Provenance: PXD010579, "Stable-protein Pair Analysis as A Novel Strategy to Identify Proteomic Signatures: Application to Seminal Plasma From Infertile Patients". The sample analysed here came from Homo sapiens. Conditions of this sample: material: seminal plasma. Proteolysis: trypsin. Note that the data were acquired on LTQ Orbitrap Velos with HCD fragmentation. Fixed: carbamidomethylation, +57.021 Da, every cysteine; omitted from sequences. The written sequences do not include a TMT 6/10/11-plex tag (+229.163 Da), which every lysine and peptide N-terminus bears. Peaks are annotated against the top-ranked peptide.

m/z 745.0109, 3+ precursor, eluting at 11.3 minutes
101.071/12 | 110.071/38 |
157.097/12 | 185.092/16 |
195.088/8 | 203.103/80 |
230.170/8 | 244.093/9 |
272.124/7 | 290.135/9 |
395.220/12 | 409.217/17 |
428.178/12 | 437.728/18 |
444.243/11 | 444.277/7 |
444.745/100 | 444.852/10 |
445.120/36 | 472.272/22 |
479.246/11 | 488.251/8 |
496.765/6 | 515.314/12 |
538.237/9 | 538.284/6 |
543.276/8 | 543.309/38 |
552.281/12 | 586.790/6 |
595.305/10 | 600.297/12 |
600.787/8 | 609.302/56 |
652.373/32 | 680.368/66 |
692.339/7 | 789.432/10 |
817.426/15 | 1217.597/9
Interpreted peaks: 101.071 (imm. Q), 110.071 (imm. H), 185.092 (y2-H2O), 195.088 (int. HG), 203.103 (y2), 230.170 (cleaved tag), 244.093 (int. QD), 272.124 (y3-H2O), 290.135 (y3), 409.217 (b6^2), 428.178 (int. PSQD), 437.728 (b7^2), 444.277 (a3), 472.272 (b3), 479.246 (b8-H2O^2), 488.251 (b8^2), 515.314 (a4), 543.276 (b9-H2O^2), 543.309 (b4), 552.281 (b9^2), 600.297 (b10-H2O^2), 600.787 (b10-NH3^2), 609.302 (b10^2), 652.373 (a5), 680.368 (b5), 692.339 (b12-H2O^2), 789.432 (a6), 817.426 (b6), 1217.597 (b10)
Proposed sequence: GGQAHHGTQNPSQDQGNSPS (firm)
Mods: only the fixed ones
Theoretical neutral mass: 2232.0107 Da
Precursor mass error: +0.1 ppm
From protein: Semenogelin-2 (SEMG2, Q02383)
Residues: 132-151
Organism: Homo sapiens
Neutral mass: 2232.011 Da